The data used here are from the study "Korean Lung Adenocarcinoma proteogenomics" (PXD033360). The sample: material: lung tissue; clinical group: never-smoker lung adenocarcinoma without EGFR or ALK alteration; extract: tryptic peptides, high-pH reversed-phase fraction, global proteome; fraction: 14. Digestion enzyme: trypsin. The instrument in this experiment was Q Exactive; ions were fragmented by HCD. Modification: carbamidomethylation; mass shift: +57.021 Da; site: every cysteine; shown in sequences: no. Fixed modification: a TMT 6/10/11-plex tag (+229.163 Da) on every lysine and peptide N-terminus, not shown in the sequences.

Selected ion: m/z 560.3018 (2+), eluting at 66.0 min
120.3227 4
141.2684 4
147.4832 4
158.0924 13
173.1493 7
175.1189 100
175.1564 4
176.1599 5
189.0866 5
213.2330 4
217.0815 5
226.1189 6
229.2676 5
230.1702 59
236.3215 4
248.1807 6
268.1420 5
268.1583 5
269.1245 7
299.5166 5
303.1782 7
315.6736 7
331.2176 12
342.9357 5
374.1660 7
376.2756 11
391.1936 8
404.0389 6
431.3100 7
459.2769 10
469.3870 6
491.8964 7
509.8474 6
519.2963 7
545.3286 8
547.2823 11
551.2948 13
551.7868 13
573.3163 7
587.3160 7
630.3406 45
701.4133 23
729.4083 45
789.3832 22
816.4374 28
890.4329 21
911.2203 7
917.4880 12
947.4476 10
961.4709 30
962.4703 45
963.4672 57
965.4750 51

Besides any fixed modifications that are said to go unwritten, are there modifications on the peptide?
No, none to report.

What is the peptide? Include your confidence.
1) TQNGVSER, confident

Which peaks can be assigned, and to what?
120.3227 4 none
141.2684 4 none
147.4832 4 none
158.0924 13 y1-NH3
173.1493 7 none
175.1189 100 y1
175.1564 4 none
176.1599 5 none
189.0866 5 internal SE-CO
213.2330 4 none
217.0815 5 internal SE
226.1189 6 none
229.2676 5 none
230.1702 59 cleaved tag
236.3215 4 none
248.1807 6 none
268.1420 5 none
268.1583 5 none
269.1245 7 none
299.5166 5 none
303.1782 7 none
315.6736 7 none
331.2176 12 b1
342.9357 5 none
374.1660 7 y3-NH3
376.2756 11 none
391.1936 8 y3
404.0389 6 none
431.3100 7 none
459.2769 10 b2
469.3870 6 none
491.8964 7 none
509.8474 6 none
519.2963 7 none
545.3286 8 a3
547.2823 11 y5
551.2948 13 p-H2O^2
551.7868 13 p-NH3^2
573.3163 7 b3
587.3160 7 none
630.3406 45 b4
701.4133 23 a5
729.4083 45 b5
789.3832 22 y7
816.4374 28 b6
890.4329 21 none
911.2203 7 none
917.4880 12 none
947.4476 10 none
961.4709 30 none
962.4703 45 none
963.4672 57 none
965.4750 51 none

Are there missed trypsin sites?
None were missed.

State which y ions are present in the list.
y1, y3, y5 and y7.